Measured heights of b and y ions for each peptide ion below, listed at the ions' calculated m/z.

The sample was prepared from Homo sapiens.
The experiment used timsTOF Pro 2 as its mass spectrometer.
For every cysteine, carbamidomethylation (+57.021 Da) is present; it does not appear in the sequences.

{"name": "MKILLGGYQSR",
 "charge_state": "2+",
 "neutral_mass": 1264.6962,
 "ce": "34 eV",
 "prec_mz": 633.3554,
 "ms2": [[260.143,25,"b2"],[373.227,29,"b3"],[486.311,48,"b4"],[599.395,13,"b5"],[610.294,26,"y5"],[667.316,70,"y6"],[780.400,28,"y7"],[893.484,100,"y8"],[1006.568,76,"y9"]]}

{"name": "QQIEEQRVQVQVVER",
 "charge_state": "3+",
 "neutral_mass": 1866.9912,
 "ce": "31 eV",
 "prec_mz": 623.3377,
 "ms2": [[304.162,21,"y2"],[499.251,46,"b4"],[502.298,65,"y4"],[556.830,62,"y9²⁺"],[619.828,26,"b10²⁺"],[620.860,100,"y10²⁺"],[630.357,11,"y5"],[685.381,49,"y11²⁺"],[729.425,48,"y6"],[749.902,48,"y12²⁺"],[806.444,50,"y13²⁺"],[857.484,10,"y7"],[870.474,23,"y14²⁺"],[956.552,10,"y8"]]}

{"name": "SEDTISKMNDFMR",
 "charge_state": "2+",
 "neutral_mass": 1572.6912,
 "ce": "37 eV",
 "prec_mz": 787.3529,
 "ms2": [[332.109,14,"b3"],[433.157,44,"b4"],[453.228,49,"y3"],[546.241,14,"b5"],[568.255,29,"y4"],[633.273,39,"b6"],[682.298,38,"y5"],[761.368,49,"b7"],[813.338,100,"y6"],[892.408,14,"b8"],[941.433,15,"y7"],[1028.465,32,"y8"],[1121.478,12,"b10"],[1141.549,31,"y9"],[1268.546,6,"b11"],[1357.624,15,"y11"]]}

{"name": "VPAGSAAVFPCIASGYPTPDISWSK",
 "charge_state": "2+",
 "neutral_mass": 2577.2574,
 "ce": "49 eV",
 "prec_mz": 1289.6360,
 "ms2": [[420.224,37,"y3"],[507.256,42,"y4"],[554.293,37,"b7"],[653.362,100,"b8"],[800.430,52,"b9"],[832.420,38,"y7"],[1030.520,40,"y9"],[1193.584,100,"y10"],[1241.635,43,"b13"],[1328.667,38,"b14"],[1337.637,17,"y12"]]}

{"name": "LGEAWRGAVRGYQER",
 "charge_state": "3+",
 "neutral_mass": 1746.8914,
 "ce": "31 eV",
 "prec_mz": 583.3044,
 "ms2": [[304.162,11,"y2"],[371.193,49,"b4"],[404.707,55,"y6²⁺"],[454.241,25,"y7²⁺"],[489.759,57,"y8²⁺"],[518.270,100,"y9²⁺"],[548.804,29,"b10²⁺"],[557.272,13,"b5"],[577.315,60,"b11²⁺"],[595.283,33,"y4"],[652.305,69,"y5"],[658.847,24,"b12²⁺"],[787.397,54,"b14²⁺"],[841.432,40,"b8"],[940.500,26,"b9"],[1153.623,46,"b11"]]}

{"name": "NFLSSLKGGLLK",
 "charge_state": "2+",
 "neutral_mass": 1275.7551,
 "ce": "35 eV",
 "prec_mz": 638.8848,
 "ms2": [[260.197,53,"y2"],[262.119,76,"b2"],[373.281,100,"y3"],[375.203,73,"b3"],[430.302,76,"y4"],[487.324,16,"y5"],[549.267,19,"b5"],[615.419,76,"y6"],[728.503,31,"y7"],[815.535,46,"y8"],[847.467,56,"b8"],[902.567,83,"y9"],[1015.651,61,"y10"],[1017.573,47,"b10"]]}

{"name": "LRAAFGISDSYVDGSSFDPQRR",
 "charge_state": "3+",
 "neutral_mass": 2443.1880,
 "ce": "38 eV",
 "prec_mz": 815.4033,
 "ms2": [[278.669,100,"y4²⁺"],[459.279,33,"y3"],[466.253,39,"b9²⁺"],[509.769,44,"b10²⁺"],[525.260,68,"y9²⁺"],[556.331,43,"y4"],[559.335,41,"b5"],[582.773,41,"y10²⁺"],[616.357,19,"b6"],[632.307,9,"y11²⁺"],[640.835,39,"b12²⁺"],[671.358,20,"y5"],[698.349,29,"b13²⁺"],[757.355,48,"y13²⁺"],[770.376,10,"b15²⁺"],[814.869,34,"y14²⁺"],[914.927,33,"y16²⁺"],[931.500,31,"b9"],[1016.972,45,"y18²⁺"],[1018.532,17,"b10"],[1088.009,9,"y20²⁺"],[1135.545,45,"b21²⁺"],[1181.595,52,"b11"],[1395.690,8,"b13"]]}

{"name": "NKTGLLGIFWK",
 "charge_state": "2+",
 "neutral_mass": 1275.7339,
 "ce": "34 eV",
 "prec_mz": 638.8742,
 "ms2": [[243.145,100,"b2"],[333.192,63,"y2"],[344.193,49,"b3"],[480.261,35,"y3"],[514.298,47,"b5"],[593.345,79,"y4"],[650.366,79,"y5"],[684.404,52,"b7"],[763.450,53,"y6"],[933.556,65,"y8"],[1034.603,93,"y9"]]}

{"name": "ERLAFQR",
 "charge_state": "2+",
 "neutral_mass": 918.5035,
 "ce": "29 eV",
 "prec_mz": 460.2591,
 "ms2": [[175.119,22,"y1"],[286.151,21,"b2"],[303.178,10,"y2"],[399.235,9,"b3"],[450.246,33,"y3"],[470.272,4,"b4"],[521.283,49,"y4"],[617.341,8,"b5"],[634.367,100,"y5"],[745.399,32,"b6"]]}

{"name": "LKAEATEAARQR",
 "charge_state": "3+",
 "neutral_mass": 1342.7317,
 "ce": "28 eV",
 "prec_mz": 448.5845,
 "ms2": [[242.186,18,"b2"],[301.180,58,"y5²⁺"],[303.178,53,"y2"],[416.225,52,"y7²⁺"],[442.266,15,"b4"],[443.237,46,"b9²⁺"],[451.744,97,"y8²⁺"],[459.279,26,"y3"],[513.303,6,"b5"],[516.265,57,"y9²⁺"],[521.288,7,"b10²⁺"],[551.784,100,"y10²⁺"],[585.317,8,"b11²⁺"],[601.353,7,"y5"],[615.831,23,"y11²⁺"],[730.395,13,"y6"],[814.430,7,"b8"],[885.468,30,"b9"],[902.480,22,"y8"]]}

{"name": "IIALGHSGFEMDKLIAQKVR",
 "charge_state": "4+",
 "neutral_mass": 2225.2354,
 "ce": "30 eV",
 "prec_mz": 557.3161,
 "ms2": [[274.187,39,"y2"],[402.282,40,"y3"],[411.297,26,"b4"],[478.324,13,"y8²⁺"],[530.341,14,"y4"],[535.838,11,"y9²⁺"],[601.358,23,"y10²⁺"],[601.378,28,"y5"],[714.462,35,"y6"],[739.413,11,"y12²⁺"],[767.924,55,"y13²⁺"],[811.440,100,"y14²⁺"],[827.546,41,"y7"],[908.480,12,"y16²⁺"],[955.641,44,"y8"],[965.022,49,"y17²⁺"],[1070.668,23,"y9"],[1330.751,11,"y11"]]}

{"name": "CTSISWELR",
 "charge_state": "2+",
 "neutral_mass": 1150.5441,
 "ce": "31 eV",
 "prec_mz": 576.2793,
 "ms2": [[288.203,50,"y2"],[349.118,56,"b3"],[417.246,83,"y3"],[462.202,65,"b4"],[603.325,79,"y4"],[690.357,100,"y5"],[890.473,21,"y7"],[991.521,21,"y8"]]}

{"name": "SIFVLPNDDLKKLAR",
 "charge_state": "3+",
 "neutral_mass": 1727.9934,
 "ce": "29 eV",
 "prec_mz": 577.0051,
 "ms2": [[487.335,86,"y4"],[585.336,100,"y10²⁺"],[615.430,36,"y5"],[641.878,97,"y11²⁺"],[843.541,97,"y7"],[1072.611,43,"y9"],[1169.664,67,"y10"]]}

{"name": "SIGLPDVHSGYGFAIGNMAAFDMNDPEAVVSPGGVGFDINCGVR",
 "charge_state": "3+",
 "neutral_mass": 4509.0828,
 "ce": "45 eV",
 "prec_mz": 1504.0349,
 "ms2": [[965.478,49,"y19²⁺"],[1037.483,25,"y9"],[1126.553,23,"b11"],[1203.047,51,"y23²⁺"],[1276.581,42,"y24²⁺"],[1291.078,70,"b25²⁺"],[1347.618,23,"y26²⁺"],[1347.647,28,"y13"],[1439.644,57,"b28²⁺"],[1498.670,64,"y29²⁺"],[1514.764,68,"b15"],[1533.748,45,"y15"],[1582.229,100,"b31²⁺"]]}